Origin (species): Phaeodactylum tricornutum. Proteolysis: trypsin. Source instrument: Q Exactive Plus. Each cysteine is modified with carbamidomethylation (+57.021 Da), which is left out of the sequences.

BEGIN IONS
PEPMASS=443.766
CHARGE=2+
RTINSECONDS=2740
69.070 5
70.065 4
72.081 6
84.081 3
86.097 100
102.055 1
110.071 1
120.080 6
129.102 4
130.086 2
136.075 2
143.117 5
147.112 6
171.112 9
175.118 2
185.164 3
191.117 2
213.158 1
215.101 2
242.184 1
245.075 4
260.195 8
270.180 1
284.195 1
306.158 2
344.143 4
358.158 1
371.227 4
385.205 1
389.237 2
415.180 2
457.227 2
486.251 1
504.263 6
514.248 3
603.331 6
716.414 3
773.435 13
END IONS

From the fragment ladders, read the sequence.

The precursor's neutral mass is 885.517 Da, given m/z 443.766 and charge 2+.

y-ion series, C-terminus onward, starting at 19.018 (water plus a proton):
y1 147.112: +128.094 = K
y2 260.195: +113.083 = L/I
y3 389.237: +129.042 = E
y4 504.263: +115.026 = D
y5 603.331: +99.068 = V
y6 716.414: +113.083 = L/I
y7 773.435: +57.021 = G
MH+ - last y ion: 113.09 = L/I

b ions read from the N-terminal end; the starting point is a proton (1.007):
b2 171.112: +170.105 = possibly A + V, or G + L/I (order not shown)
b3 284.195: +113.083 = L/I

The assignment is IGLVDELK, and calculation gives its mass as 885.517 Da. These steps cannot tell L from I.

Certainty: 99%
What each peak is: y_1 at 147.112 | y_2 at 260.195 | y_3 at 389.237 | y_4 at 504.263 | y_5 at 603.331 | y_6 at 716.414 | y_7 at 773.435 | b_2 at 171.112 | b_3 at 284.195 | y_1-H2O at 129.102 | y_1-NH3 at 130.086 | y_2-H2O at 242.184 | y_3-H2O at 371.227 | y_4-H2O at 486.251 | a_2 at 143.117 | internal LV-CO at 185.164 | internal LV at 213.158 | internal VD at 215.101 | internal DE at 245.075 | internal GLV at 270.180 | internal VDE at 344.143 | internal DEL at 358.158 | internal GLVD at 385.205 | internal LVDE at 457.227 | immonium V at 72.081 | immonium K-NH3 at 84.081 | immonium L/I at 86.097 | immonium E at 102.055